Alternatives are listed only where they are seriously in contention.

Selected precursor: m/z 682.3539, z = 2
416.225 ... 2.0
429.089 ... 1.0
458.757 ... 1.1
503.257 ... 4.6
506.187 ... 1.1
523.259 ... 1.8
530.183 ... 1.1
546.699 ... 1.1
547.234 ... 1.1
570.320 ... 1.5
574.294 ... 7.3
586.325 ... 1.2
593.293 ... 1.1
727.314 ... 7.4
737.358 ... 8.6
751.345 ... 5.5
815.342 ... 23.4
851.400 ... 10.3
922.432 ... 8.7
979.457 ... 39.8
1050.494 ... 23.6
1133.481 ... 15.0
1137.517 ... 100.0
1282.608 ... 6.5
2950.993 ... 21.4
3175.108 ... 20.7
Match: IISAGANYASSPGR (secure, 99%)
Modified residues: none
Theoretical neutral mass: 1362.6892 Da
Precursor mass error: +3.0 ppm
Explained intensity: 65%
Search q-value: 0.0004
Source protein: Sporulation-specific protease (CD630_35690, Q181G9)
Residues: 214-227
Taxon: Clostridioides difficile
Order taken from the database: S11-R14
Ions assigned: 1137.517 [y(12)]; 979.457 [y(10)]; 1050.494 [y(11)]; 851.400 [y(8)]; 922.432 [y(9)]; 737.358 [y(7)]; 574.294 [y(6)]; 503.257 [y(5)]; 416.225 [y(4)]

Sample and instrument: The sample under study is from Clostridioides difficile 630. The enzyme used for digestion was trypsin.